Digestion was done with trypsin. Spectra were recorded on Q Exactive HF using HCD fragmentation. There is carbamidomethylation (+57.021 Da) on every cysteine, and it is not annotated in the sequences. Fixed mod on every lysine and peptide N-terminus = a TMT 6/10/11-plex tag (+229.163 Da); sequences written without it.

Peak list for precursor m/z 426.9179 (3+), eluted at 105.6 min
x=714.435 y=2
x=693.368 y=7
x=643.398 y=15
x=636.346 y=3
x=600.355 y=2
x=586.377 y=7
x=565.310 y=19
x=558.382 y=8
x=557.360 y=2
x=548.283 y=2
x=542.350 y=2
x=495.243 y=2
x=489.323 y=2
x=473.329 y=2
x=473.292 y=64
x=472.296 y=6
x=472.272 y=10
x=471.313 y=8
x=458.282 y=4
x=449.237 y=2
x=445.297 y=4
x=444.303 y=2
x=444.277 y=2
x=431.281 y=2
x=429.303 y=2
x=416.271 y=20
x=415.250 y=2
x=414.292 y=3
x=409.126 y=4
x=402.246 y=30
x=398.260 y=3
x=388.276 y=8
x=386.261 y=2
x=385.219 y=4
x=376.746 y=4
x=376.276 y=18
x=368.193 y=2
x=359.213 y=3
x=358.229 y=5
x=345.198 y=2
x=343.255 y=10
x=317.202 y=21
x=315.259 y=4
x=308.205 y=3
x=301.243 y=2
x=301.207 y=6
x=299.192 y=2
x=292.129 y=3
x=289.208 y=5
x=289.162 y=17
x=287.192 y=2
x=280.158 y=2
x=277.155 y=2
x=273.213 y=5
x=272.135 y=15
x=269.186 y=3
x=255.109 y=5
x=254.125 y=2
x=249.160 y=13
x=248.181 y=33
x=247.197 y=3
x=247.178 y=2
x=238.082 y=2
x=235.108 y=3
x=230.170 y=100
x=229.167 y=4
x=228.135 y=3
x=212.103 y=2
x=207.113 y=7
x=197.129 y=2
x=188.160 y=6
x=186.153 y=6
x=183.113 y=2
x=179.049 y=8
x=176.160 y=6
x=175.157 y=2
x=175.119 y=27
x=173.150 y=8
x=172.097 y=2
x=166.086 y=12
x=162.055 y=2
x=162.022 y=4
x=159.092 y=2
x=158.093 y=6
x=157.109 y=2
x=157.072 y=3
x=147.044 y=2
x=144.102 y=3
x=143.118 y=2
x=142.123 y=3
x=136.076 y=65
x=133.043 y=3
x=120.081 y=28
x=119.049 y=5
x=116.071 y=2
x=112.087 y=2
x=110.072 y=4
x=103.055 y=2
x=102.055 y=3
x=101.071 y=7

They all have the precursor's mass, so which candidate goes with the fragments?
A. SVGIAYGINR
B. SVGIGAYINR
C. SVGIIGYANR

B
Counting the matched b and y ions gives 8 for A, 12 for B and 7 for C.

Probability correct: 0.99
Peak annotations: Imm-R-NH3 at 112.09, Imm-Y at 136.08, y(1)-H2O at 157.11, y(1)-NH3 at 158.09, y(1) at 175.12, AY-CO internal at 207.11, IN internal at 228.14, cleaved tag at 230.17, AY internal at 235.11, YI-CO internal at 249.16, y(2)-NH3 at 272.14, YI internal at 277.16, y(2) at 289.16, a(1) at 289.21, GAY internal at 292.13, b(1) at 317.20, y(3)-NH3 at 385.22, a(2) at 388.28, b(2)-H2O at 398.26, y(3) at 402.25, b(2) at 416.27, a(3) at 445.30, b(3) at 473.29, y(4)-NH3 at 548.28, a(4) at 558.38, y(4) at 565.31, b(4) at 586.38, y(5) at 636.35, b(5) at 643.40, y(6) at 693.37, b(6) at 714.44